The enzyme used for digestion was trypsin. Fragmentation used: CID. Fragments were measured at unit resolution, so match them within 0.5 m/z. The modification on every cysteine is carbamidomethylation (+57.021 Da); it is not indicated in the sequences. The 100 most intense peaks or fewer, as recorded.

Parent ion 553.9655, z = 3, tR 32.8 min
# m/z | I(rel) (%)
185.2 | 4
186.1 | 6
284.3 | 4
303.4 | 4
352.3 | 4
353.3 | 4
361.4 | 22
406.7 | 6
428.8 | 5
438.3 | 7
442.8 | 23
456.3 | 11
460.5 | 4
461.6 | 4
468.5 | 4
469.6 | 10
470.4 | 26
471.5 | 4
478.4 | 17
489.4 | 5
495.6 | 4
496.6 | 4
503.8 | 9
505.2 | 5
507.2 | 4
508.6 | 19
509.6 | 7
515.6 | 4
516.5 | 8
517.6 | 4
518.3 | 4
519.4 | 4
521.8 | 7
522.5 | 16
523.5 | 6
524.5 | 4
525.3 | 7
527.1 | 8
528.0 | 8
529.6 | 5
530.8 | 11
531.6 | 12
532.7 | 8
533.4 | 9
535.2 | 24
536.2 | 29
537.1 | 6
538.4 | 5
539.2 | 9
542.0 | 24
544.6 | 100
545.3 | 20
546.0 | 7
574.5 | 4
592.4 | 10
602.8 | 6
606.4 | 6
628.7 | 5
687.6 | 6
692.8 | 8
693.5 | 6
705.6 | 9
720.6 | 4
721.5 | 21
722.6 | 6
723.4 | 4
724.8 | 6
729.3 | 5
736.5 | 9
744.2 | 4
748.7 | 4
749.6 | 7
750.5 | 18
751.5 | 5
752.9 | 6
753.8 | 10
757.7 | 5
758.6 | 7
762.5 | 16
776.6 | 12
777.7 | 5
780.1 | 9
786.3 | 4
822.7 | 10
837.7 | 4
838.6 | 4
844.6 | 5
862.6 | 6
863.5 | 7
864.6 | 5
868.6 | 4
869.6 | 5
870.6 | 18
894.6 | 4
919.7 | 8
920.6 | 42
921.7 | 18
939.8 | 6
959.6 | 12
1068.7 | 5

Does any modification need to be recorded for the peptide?
Yes, list a heavy SILAC label on R4, a heavy SILAC label on K10 and a heavy SILAC label on K14.

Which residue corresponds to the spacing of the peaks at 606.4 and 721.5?
The observed gap, 115.1, agrees with the residue mass of aspartate (D), 115.0.

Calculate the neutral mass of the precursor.
Take the m/z, subtract 1.00728, multiply what remains by 3, and you get 1658.875 Da.

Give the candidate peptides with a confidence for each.
TSNR(+10)HDYALK(+8)PFGK(+8)
Match confidence: 0.99

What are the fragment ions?
- 456.3: y4
- 592.4: y5
- 705.6: y6
- 776.6: y7
- 939.8: y8
- 470.4: y8^2+
- 528.0: y9^2+
- 736.5: y12^2+
- 780.1: y13^2+
- 606.4: b5
- 721.5: b6
- 361.4: b6^2+
- 442.8: b7^2+
- 478.4: b8^2+
- 1068.7: b9
- 535.2: b9^2+
- 753.8: b13^2+
- 722.6: b6 M+1
- 777.7: y7 M+1

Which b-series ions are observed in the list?
b5, b6, b7, b8, b9 and b13.

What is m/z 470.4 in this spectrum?
The signal at m/z 470.4 is annotated y8^2+: the last 8 residues (YALKPFGK), charge 2+.

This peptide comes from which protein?
Phosphopentomutase (deoB, A6QDC3), residues 209 to 222.